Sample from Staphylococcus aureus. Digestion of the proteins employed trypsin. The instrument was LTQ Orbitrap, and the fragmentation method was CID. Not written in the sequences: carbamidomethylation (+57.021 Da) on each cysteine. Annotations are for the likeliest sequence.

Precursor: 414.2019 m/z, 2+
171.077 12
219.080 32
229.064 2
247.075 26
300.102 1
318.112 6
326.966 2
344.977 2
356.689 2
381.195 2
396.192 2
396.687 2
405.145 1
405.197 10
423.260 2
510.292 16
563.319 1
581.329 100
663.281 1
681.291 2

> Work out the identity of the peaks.
y3 at 423.26 | y4 at 510.29 | y5 at 581.33 | y6++ at 356.69 | b2 at 247.08 | b3 at 318.11 | b4 at 405.15 | b6 at 681.29 | y5-H2O at 563.32 | b2-H2O at 229.06 | b3-H2O at 300.10 | b6-H2O at 663.28 | a2 at 219.08 | prec-H2O++ at 405.20

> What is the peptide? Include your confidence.
  DMASYLK (0.99)

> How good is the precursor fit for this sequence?
Taking 414.2020 as the calculated m/z, the error equals -0.3 ppm.

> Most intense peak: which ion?
mz=581.329; ion=y5; description=the last 5 residues (ASYLK), charge 1+

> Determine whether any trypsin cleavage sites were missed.
None were missed.